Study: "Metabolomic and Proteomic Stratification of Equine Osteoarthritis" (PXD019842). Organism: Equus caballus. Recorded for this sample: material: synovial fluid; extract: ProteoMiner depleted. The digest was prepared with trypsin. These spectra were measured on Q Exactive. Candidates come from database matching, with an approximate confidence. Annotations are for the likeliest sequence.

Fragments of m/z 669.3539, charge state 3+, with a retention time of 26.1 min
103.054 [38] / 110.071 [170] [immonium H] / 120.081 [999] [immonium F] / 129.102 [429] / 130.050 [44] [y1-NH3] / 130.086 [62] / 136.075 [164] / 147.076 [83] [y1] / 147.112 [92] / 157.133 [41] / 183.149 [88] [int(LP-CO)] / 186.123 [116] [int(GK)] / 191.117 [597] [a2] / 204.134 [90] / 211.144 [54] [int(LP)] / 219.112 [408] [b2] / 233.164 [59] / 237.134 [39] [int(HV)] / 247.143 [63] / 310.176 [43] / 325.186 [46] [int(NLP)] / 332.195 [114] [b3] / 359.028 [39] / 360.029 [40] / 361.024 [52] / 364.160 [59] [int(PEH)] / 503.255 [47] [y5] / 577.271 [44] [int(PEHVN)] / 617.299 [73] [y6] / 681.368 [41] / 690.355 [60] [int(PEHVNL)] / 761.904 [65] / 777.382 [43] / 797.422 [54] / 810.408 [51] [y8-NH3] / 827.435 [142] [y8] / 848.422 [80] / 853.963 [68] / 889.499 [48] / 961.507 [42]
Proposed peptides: {"AFLASPEHVNLPINGNGKQ": 0.90}
Modifications: none
Formula: C89H140N26O27
Precursor error: +0.9 ppm
Bonds covered: 6 of 18
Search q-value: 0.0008
Source protein: Glutathione S-transferase (LOC100053249, F6VSN2)
Taxon: Equus caballus
Measured neutral mass: 2005.040 Da
Order taken from the database: A1-F2, A4-L11, P12-I13, G15-K18